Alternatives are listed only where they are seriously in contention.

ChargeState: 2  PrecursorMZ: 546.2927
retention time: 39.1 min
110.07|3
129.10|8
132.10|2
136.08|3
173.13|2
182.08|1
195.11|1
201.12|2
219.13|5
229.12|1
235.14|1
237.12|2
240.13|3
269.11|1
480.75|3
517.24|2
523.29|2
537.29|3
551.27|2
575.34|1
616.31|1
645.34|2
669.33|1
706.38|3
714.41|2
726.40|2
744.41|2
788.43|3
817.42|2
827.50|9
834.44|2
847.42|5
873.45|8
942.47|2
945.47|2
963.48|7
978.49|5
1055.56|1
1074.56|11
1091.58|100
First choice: KEQMKVESL
Estimated probability: 0.99
PTMs: none
Chemical formula: C46H82N12O16S
Monoisotopic mass: 1090.5692 Da
Explained intensity: 70%
Backbone bonds with an ion: 8 of 8
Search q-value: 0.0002
Protein: Transforming acidic coiled-coil-containing protein 1 (TACC1, O75410)
Precursor neutral mass: 1090.571 Da
Stretches of unproven order: none
Interpreted peaks:
y1	132.10
y2-H2O	201.12
y2	219.13
b2-H2O	240.13
b8++	480.75
b4	517.24
prec-H2O++	537.29
y5	575.34
b5	645.34
y6	706.38
b6-H2O	726.40
b6	744.41
y7-NH3	817.42
y7	834.44
b7	873.45
b8-H2O	942.47
y8-H2O	945.47
y8	963.48
prec	1091.58

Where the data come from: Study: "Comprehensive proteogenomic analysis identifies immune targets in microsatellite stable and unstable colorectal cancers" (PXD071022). The sample under study is from Homo sapiens. Sample details: material: primary tumor tissue (large intestine); clinical group: colorectal adenocarcinoma; extract: HLA class I peptides (W6/32 immunoprecipitation). No protease was added before measurement. Spectrometer: Orbitrap Ascend.